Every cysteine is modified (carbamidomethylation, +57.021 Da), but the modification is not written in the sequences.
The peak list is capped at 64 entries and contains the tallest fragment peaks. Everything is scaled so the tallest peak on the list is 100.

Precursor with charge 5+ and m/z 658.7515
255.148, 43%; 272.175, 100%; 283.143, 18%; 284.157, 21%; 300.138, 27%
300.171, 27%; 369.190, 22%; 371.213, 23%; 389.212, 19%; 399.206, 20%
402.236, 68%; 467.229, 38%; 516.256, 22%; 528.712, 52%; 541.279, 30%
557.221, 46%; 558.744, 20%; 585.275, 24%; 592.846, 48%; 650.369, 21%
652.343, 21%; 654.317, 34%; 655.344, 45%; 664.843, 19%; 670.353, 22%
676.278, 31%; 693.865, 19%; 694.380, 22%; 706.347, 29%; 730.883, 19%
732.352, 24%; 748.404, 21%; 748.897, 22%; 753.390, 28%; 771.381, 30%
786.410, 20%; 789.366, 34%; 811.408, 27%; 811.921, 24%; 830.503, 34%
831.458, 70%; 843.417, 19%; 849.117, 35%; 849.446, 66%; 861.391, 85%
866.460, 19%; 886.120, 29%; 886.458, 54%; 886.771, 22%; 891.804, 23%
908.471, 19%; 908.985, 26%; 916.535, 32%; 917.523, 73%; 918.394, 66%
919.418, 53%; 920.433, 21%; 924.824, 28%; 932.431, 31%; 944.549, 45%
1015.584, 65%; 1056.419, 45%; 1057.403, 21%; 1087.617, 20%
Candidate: WLAFVQGDDSVKKPGPIQNETLLVHDPASK 0.90
Modified residues: none | Formula: C149H233N39O45 | Calculated mass: 3288.7143 Da | Error: +2.1 ppm | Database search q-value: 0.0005 | Protein match: DUSP domain-containing protein (Esi_0117_0008, D7FI23) | Position in protein: 60-89 | Precursor neutral mass: 3288.721 Da | Residues whose order the peaks leave open: W1-L2, G7-K13, P16-L22, H25-D26, P27-K30
Fragment assignments: 402.236 [y4], 654.317 [y6], 753.390 [y7], 866.460 [y8], 831.458 [y15 2+], 908.471 [y17 2+], 849.117 [y24 3+], 891.804 [y25 3+], 924.824 [y26 3+], 300.171 [b2], 371.213 [b3], 786.410 [b14 2+], 849.446 [y8-NH3], 664.843 [b12-H2O 2+], 272.175 [a2], 655.344 [prec-NH3 5+]

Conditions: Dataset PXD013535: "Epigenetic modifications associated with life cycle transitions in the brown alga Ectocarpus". Sample source (organism): Ectocarpus siliculosus. Sample conditions: strain: Ec32; material: histones from isolated nuclei; extract: acid-extracted histones, SDS-PAGE gel band, protease digest. Digestion of the proteins employed trypsin. Note that the data were acquired on Q Exactive HF-X with HCD fragmentation.